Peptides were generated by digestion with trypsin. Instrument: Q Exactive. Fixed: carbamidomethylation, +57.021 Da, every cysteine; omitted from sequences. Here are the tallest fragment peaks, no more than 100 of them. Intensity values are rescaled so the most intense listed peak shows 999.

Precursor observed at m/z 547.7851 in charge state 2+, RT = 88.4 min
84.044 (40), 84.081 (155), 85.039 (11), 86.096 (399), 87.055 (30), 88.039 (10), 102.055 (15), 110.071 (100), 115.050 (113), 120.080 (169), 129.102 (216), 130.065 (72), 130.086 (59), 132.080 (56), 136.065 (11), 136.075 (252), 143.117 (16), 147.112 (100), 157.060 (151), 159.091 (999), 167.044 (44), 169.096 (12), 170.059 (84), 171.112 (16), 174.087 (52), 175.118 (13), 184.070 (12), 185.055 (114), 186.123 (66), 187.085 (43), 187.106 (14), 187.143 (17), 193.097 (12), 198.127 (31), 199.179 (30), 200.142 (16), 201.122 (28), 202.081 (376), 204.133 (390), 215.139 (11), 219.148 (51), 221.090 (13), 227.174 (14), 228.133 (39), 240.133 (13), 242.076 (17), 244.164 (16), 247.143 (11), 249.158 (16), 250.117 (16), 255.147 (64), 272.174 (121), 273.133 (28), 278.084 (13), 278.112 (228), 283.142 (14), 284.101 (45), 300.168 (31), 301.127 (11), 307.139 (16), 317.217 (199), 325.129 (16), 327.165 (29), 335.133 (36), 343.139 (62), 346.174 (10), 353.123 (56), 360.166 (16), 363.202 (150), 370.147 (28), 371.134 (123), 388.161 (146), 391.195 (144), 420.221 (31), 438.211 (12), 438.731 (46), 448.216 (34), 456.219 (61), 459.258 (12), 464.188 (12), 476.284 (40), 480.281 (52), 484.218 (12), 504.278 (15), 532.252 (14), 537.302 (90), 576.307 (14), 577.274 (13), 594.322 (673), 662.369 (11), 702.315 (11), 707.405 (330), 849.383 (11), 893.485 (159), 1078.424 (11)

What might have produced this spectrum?
SNWLGGYIGK
Probability correct: 0.99

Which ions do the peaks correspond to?
imm. K-NH3 at 84.08, imm. L/I at 86.10, imm. N at 87.06, internal GG at 115.05, y1-H2O at 129.10, y1-NH3 at 130.09, imm. Y at 136.08, internal LG-CO at 143.12, y1 at 147.11, imm. W at 159.09, internal LG at 171.11, a2 at 174.09, b2-H2O at 184.07, b2-NH3 at 185.06, y2-H2O at 186.12, y2-NH3 at 187.11, internal GY-CO at 193.10, b2 at 202.08, y2 at 204.13, internal GY at 221.09, internal LGG at 228.13, internal WL-CO at 272.17, internal NW-CO at 273.13, internal GGY at 278.11, internal WL at 300.17, internal NW at 301.13, y3 at 317.22, a3 at 360.17, b3-H2O at 370.15, b3-NH3 at 371.13, b3 at 388.16, internal LGGY at 391.20, y8-NH3²⁺ at 438.73, y4 at 480.28, b4-NH3 at 484.22, y5 at 537.30, y6 at 594.32, y7 at 707.41, y8 at 893.49

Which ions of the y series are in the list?
y1, y2, y3, y4, y5, y6, y7 and y8.

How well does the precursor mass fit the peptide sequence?
The m/z calculates to 547.7851, so the error is 0.0 ppm.

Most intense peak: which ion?
m/z 159.091 is imm. W: the immonium ion of tryptophan.